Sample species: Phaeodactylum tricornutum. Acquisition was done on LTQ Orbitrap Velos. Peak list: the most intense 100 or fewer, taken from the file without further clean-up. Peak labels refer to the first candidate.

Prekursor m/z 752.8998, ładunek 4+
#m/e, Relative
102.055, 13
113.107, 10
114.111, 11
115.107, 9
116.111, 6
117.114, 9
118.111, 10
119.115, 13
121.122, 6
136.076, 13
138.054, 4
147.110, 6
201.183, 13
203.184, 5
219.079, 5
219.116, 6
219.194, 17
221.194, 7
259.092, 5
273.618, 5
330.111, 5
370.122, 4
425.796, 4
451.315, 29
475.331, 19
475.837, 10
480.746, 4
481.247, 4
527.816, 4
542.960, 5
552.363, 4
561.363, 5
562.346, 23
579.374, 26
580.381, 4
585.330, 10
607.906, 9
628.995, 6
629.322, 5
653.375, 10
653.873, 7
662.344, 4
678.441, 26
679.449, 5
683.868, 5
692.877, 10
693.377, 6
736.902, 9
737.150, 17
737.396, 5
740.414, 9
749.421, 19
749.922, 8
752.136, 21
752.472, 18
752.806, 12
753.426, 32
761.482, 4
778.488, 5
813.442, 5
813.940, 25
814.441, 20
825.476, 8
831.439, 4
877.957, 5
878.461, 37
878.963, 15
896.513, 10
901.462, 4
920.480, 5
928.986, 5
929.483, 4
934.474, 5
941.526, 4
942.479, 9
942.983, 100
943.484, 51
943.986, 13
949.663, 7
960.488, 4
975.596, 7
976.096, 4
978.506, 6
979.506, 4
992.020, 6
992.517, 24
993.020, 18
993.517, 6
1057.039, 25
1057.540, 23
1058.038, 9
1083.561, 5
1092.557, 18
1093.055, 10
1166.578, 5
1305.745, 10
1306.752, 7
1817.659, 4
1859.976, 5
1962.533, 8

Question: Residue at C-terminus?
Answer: That is lysine (K).

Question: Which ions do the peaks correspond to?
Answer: 451.315 y1; 579.374 y2; 678.441 y3; 825.476 y4; 896.513 y5; 527.816 b4++; 585.330 b5++; 692.877 b7++; 749.421 b8++; 813.940 b9++; 878.461 b10++; 942.983 b11++; 992.517 b12++; 1057.039 b13++; 1092.557 b14++; 561.363 y2-H2O; 562.346 y2-NH3; 761.482 y4-CH4SO; 683.868 b7-H2O++; 740.414 b8-H2O++; 934.474 b11-NH3++; 1083.561 b14-H2O++; 736.902 precursor-CH4SO++++; 219.079 int. AM(ox); 259.092 int. EE; 102.055 imm. E; 113.107 reporter ion; 114.111 reporter ion; 115.107 reporter ion; 116.111 reporter ion; 117.114 reporter ion; 118.111 reporter ion; 119.115 reporter ion; 121.122 reporter ion; 580.381 y2 13C; 679.449 y3 13C; 693.377 b7++ 13C; 737.150 precursor-CH4SO++++ 13C; 737.396 precursor-CH4SO++++ 13C2; 749.922 b8++ 13C; 814.441 b9++ 13C; 878.963 b10++ 13C; 943.484 b11++ 13C; 943.986 b11++ 13C2; 993.020 b12++ 13C; 993.517 b12++ 13C2; 1057.540 b13++ 13C; 1058.038 b13++ 13C2; 1093.055 b14++ 13C

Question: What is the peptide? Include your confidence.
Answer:
#1 (itraq8)-TTK(itraq8)DDQSLEEEVEAM(ox)VQK(itraq8) | 99%

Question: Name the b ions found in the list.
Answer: b4, b5, b7, b8, b9, b10, b11, b12, b13 and b14.

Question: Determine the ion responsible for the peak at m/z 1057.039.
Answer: The signal at m/z 1057.039 corresponds to b13++, namely the first 13 residues (TTKDDQSLEEEVE), charge 2+.

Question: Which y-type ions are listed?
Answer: y1, y2, y3, y4 and y5.